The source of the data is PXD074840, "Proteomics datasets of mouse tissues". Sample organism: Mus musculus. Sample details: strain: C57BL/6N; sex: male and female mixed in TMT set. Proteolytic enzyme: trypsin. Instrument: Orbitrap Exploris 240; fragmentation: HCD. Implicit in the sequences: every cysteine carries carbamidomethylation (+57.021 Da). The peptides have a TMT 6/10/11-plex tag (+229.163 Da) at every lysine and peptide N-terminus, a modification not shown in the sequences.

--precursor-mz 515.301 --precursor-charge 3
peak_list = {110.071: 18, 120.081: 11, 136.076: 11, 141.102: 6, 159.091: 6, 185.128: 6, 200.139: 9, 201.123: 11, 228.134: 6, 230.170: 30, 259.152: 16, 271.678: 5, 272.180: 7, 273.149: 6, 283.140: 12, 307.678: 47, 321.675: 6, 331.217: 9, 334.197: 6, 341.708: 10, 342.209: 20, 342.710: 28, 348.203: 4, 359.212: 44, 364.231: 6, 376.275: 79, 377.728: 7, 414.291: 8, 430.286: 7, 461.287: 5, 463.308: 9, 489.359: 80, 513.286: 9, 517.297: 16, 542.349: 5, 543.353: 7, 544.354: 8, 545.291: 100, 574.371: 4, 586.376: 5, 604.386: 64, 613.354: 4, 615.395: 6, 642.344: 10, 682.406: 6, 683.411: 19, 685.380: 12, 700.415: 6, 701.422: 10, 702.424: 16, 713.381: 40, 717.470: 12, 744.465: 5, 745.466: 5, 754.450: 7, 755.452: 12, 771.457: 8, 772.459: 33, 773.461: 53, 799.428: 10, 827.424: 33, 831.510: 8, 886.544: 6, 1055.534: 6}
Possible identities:
#1 EWPANLDLK | near certain
Modified residues: only the fixed ones
Molecular formula: C66[13C]8H116N14[15N]2O19
Matched intensity: 54%
Bonds covered: 8 of 8
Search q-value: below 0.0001
From protein: Carbamoyl-phosphate synthase [ammonia], mitochondrial (Cps1, Q8C196)
Position in protein: 832-840
Species: Mus musculus
Interpreted peaks:
* 376.275 = y1 +K
* 489.359 = y2 +L
* 604.386 = y3 +D
* 717.470 = y4 +L
* 831.510 = y5 +N
* 359.212 = b1 +E
* 545.291 = b2 +W
* 642.344 = b3 +P
* 713.381 = b4 +A
* 827.424 = b5 +N
* 1055.534 = b7 +LD
* 586.376 = y3-H2O
* 331.217 = a1
* 517.297 = a2
* 799.428 = a5
* 200.139 = internal-NL-CO
* 228.134 = internal-NL
* 283.140 = internal-PAN
* 159.091 = imm(W)
* 230.170 = tag ion